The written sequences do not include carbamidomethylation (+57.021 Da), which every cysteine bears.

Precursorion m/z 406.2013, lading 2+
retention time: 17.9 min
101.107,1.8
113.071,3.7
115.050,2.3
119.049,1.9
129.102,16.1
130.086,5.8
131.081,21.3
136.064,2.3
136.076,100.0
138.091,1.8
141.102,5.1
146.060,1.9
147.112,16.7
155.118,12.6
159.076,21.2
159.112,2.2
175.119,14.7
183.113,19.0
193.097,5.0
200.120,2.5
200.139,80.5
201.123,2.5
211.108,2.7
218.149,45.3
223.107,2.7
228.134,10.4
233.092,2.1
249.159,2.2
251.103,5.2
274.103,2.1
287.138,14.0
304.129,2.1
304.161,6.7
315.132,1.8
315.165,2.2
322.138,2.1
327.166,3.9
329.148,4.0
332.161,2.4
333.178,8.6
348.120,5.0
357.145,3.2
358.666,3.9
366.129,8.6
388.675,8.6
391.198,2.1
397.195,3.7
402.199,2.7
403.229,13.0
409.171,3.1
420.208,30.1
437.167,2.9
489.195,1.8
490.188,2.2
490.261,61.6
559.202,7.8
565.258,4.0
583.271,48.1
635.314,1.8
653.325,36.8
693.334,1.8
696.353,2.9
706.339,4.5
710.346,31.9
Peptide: TGYSVER
Confidence: 99%
Competing matches: -
Elemental formula: C34H54N10O13; Cleavages seen: 6 of 6; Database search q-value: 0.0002; From protein: Phospholipase A1 (AXG93_223s1230, A0A176W5H7); Location: 231-237
Explained peaks:
a_2: 131.081
immonium Y: 136.076
b_2: 159.076
y_1: 175.119
YS-CO internal: 223.107
YS-H2O internal: 233.092
YS internal: 251.103
y_2-NH3: 287.138
b_3-H2O: 304.129
y_2: 304.161
b_3: 322.138
y_5^2: 327.166
prec-H2O^2: 397.195
y_3: 403.229
b_4: 409.171
y_4: 490.261
y_5-H2O: 635.314
y_5: 653.325
y_6: 710.346

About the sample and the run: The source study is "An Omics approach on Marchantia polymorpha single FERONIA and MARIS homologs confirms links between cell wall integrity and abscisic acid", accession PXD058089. This one is from Marchantia polymorpha. Sample details: run type: fraction series; material: thallus with rhizoids; pooled conditions: Tak-1, Tak-2, Mpfer-1, Mpmri-1; extract: strong cation exchange fractionation; fraction: SCX fraction 5. The proteins had been digested by trypsin. Tandem mass spectra were obtained on Q Exactive Plus by means of HCD fragmentation.